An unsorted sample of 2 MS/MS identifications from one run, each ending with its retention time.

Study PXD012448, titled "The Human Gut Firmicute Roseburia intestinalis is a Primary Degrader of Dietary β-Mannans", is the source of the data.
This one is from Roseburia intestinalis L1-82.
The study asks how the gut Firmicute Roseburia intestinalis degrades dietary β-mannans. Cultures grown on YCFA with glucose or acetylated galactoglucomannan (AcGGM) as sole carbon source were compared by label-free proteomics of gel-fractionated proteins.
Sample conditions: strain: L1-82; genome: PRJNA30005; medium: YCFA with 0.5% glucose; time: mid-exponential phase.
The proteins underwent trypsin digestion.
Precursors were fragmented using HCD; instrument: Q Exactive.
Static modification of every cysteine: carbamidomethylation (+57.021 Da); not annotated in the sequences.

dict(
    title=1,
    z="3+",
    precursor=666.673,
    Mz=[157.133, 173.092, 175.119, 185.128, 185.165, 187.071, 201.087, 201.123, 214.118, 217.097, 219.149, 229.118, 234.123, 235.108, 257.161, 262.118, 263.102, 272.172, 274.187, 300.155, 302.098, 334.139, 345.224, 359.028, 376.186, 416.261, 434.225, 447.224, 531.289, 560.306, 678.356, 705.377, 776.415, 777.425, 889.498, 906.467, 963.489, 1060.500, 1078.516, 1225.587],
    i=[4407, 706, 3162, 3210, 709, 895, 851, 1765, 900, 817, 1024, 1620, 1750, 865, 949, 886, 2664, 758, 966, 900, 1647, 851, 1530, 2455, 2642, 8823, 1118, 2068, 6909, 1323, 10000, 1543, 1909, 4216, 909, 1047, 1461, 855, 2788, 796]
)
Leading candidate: ALFDLVNFN(deam)GEVFDAAVR
P(correct): 98%
Competing matches: none close
Peak labels:
157.133,a2
175.119,y1
185.128,b2
187.071,int. GE
201.123,int. DL-CO
214.118,int. VN
229.118,int. DL
234.123,int. NF-CO
235.108,int. FD-CO
257.161,y2-NH3
262.118,int. NF
263.102,int. FD
274.187,y2
302.098,int. N(deam)GE
334.139,int. FDA
345.224,y3
376.186,int. LFD
416.261,y4
447.224,b4
531.289,y5
560.306,b5
678.356,y6
777.425,y7
906.467,y8
963.489,y9
1060.500,y10-H2O
1078.516,y10
1225.587,y11
Recorded at 68.9 min

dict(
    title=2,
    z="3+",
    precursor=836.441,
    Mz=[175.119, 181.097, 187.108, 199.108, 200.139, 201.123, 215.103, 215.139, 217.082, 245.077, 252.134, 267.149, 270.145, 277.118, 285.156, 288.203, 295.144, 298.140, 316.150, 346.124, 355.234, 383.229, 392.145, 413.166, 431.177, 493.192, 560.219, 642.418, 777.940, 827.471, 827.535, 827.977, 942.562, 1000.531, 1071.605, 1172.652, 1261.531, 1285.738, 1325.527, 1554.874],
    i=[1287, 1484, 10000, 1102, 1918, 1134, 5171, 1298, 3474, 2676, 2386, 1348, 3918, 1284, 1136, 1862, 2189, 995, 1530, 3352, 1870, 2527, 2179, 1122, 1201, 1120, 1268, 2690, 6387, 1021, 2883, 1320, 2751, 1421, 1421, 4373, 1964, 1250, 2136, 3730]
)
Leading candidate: DVTDEFFVPTAITEN(deam)GKPIATIK
P(correct): 99%
Competing matches: none close
Peak labels:
181.097,int. PT-H2O
187.108,a2
199.108,int. PT
201.123,int. VT
215.103,b2
215.139,int. IT
217.082,int. TD
245.077,int. DE
252.134,int. PTA-H2O
267.149,int. FF-CO
270.145,int. PTA
277.118,int. EF
295.144,int. FF
298.140,b3-H2O
316.150,b3
346.124,int. TDE
383.229,int. PTAI
392.145,int. DEF
413.166,b4-H2O
431.177,b4
493.192,int. TDEF
560.219,b5
642.418,y6
777.940,y15(2+)
827.471,y16(2+)
827.535,y8
827.977,y16(2+) M+1
942.562,y9
1071.605,y10
1172.652,y11
1285.738,y12
1554.874,y15
Recorded at 52.8 min